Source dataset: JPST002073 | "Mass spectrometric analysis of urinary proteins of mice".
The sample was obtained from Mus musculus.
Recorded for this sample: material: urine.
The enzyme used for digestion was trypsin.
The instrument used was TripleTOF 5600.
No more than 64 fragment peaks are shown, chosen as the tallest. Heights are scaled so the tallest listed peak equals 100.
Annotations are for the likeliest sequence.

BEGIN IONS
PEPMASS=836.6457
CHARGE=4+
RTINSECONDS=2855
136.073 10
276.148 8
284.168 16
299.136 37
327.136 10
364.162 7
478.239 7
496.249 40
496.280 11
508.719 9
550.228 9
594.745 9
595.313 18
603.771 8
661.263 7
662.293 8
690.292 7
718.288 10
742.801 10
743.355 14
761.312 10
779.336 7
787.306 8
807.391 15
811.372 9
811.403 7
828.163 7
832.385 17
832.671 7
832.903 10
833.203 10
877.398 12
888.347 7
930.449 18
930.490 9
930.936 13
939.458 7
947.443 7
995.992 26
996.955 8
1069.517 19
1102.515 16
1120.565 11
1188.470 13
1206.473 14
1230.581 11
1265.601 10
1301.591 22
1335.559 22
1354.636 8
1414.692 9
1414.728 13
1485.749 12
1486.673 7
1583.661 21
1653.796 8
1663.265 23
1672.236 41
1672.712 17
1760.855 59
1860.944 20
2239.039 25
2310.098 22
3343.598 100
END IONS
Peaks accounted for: 284.168 y2 +HK | 496.249 y4 +PD | 595.313 y5 +V | 811.403 y7 +TD | 939.458 y8 +Q | 1102.515 y9 +Y | 1230.581 y10 +Q | 1301.591 y11 +A | 1414.692 y12 +L | 1485.749 y13 +A | 807.391 y14++ +Q | 1760.855 y15 +F | 995.992 y17++ +MV | 1069.517 y18++ +F | 2310.098 y20 +AT | 327.136 b2 +YY | 661.263 b6 | 718.288 b7 +G | 1583.661 b15 | 478.239 y4-H2O | 787.306 b8-H2O | 888.347 b9-H2O | 1335.559 b13-H2O | 299.136 a2 | 832.385 parent-NH3++++
Ranked matches:
- YYGGGYGSTQATFMVFQALAQYQTDVPDHK - 99%
Modified residues: none
Elemental formula: C152H215N37O47S
Calculated monoisotopic mass: 3342.5292 Da
Explained intensity: 45%
Precursor neutral mass: 3342.554 Da
Order not fixed by the main ion series: G3-Y6, S8-Q10, A11-T12, M14-V15, T24-D25, P27-D28, H29-K30